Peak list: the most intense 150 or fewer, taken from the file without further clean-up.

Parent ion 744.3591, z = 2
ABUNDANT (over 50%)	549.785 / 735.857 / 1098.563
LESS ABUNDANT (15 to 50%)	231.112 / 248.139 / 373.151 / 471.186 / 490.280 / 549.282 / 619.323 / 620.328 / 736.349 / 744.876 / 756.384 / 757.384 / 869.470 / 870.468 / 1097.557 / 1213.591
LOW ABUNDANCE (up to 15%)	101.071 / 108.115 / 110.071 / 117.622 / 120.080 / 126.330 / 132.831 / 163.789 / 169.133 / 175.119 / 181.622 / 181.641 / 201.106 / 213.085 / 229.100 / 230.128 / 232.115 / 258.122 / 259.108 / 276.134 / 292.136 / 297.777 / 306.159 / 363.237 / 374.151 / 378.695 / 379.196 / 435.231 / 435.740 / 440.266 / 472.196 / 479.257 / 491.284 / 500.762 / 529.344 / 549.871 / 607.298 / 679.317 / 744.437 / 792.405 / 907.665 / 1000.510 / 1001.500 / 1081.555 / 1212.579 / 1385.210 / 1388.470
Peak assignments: [(175.12, "y1 +R"), (306.16, "y2 +M"), (490.28, "y4 +AI"), (619.32, "y5 +E"), (756.38, "y6 +H"), (378.70, "y6(2+)"), (869.47, "y7 +L"), (435.23, "y7(2+)"), (1000.51, "y8 +M"), (500.76, "y8(2+)"), (1097.56, "y9 +P"), (549.28, "y9(2+)"), (1212.58, "y10 +D"), (276.13, "b2 +QF"), (258.12, "b2-H2O"), (259.11, "b2-NH3"), (373.15, "b3-H2O"), (471.19, "b4-NH3"), (101.07, "a1"), (248.14, "a2"), (201.11, "int(PM-CO)"), (213.09, "int(DP)"), (229.10, "int(PM)"), (110.07, "imm H"), (120.08, "imm F"), (379.20, "y6(2+) M+1"), (491.28, "y4 M+1"), (620.33, "y5 M+1"), (757.38, "y6 M+1")]
Hits:
- QFDPMLHEAIMR | 0.99
Modified residues: none | Calculated mass: 1486.7061 Da | Mass error: -1.6 ppm | Backbone bonds with an ion: 9 of 11

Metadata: Sample organism: Arabidopsis thaliana. Sample conditions: genotype: DCS2 overexpression (YFP tag); treatment: immunoprecipitation bait DCS2 (YFP tag). The enzyme used for digestion was trypsin. Instrument: Orbitrap Fusion; fragmentation: HCD.